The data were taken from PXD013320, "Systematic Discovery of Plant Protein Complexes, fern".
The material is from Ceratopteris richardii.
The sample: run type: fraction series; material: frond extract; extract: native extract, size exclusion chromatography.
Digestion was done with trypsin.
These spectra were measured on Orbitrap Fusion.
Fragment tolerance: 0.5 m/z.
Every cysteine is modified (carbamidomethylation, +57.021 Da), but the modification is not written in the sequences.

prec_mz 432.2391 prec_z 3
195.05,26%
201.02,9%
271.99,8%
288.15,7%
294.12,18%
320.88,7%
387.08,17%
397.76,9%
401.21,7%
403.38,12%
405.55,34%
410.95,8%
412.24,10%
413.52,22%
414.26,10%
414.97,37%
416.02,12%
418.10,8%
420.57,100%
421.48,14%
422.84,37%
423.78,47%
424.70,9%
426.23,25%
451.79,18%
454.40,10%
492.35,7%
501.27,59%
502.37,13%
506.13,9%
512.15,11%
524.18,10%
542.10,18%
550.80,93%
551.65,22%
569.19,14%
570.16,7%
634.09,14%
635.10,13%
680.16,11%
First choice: GHVVTNYHVIR [99%]
Formula: C58H91N19O15 | Monoisotopic mass: 1293.6942 Da | Error: +1.0 ppm | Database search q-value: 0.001 | Species: Ceratopteris richardii
Fragment assignments: 288.15 y2 +IR | 387.08 y3 +V | 524.18 y4 +H | 401.21 y6++ +NY | 451.79 y7++ +T | 501.27 y8++ +V | 550.80 y9++ +V | 195.05 b2 +GH | 294.12 b3 +V | 492.35 y8-H2O++ | 426.23 precursor-H2O+++